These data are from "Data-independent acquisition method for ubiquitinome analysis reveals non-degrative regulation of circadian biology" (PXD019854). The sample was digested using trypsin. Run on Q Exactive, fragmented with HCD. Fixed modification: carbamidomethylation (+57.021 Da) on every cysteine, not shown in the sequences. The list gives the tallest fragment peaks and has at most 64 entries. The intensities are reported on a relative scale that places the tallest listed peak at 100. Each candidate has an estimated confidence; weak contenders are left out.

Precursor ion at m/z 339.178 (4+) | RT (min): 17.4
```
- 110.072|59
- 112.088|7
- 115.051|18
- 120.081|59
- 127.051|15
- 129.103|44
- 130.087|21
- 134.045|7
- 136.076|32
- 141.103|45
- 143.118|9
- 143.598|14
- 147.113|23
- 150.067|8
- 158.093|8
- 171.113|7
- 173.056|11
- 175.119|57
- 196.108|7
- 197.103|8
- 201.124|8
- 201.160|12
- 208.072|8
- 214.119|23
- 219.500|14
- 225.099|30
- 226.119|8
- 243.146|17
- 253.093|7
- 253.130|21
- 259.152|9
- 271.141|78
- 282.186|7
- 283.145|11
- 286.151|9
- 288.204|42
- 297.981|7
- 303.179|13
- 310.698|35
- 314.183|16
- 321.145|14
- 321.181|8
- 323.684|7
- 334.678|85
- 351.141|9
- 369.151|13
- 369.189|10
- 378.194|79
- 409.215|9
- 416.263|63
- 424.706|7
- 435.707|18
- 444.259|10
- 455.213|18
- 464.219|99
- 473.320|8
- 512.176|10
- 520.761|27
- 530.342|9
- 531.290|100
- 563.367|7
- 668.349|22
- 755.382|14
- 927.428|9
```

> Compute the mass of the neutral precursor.
1352.683 Da, where the mass equals 4 times (m/z − 1.00728).

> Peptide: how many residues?
11 residues in total.

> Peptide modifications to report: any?
Yes. Modification entry: a diglycine remnant of ubiquitin on K2.

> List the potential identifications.
AK[GG]LGDSHDLQR, 99%

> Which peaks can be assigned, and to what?
531.290,y4
464.219,y8++
334.678,y5++
378.194,y6++
416.263,y3
110.072,imm(H)
175.119,y1
225.099,internal-SH
520.761,y9++
668.349,y5
455.213,y8-H2O++
435.707,y7++
314.183,b2
755.382,y6
303.179,y2
173.056,internal-GD
369.189,y6-H2O++
143.118,internal-LG-CO
286.151,y2-NH3
927.428,y8
158.093,y1-NH3
197.103,internal-SH-CO
112.088,imm(R-NH3)
171.113,internal-LG
253.093,internal-HD

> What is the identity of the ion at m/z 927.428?
What appears at m/z 927.428 is y8, namely the last 8 residues (GDSHDLQR), charge 1+.

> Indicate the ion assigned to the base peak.
Identity of m/z 531.290: y4 - the last 4 residues (DLQR), charge 1+.

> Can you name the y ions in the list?
y1, y2, y3, y4, y5, y6, y7, y8 and y9.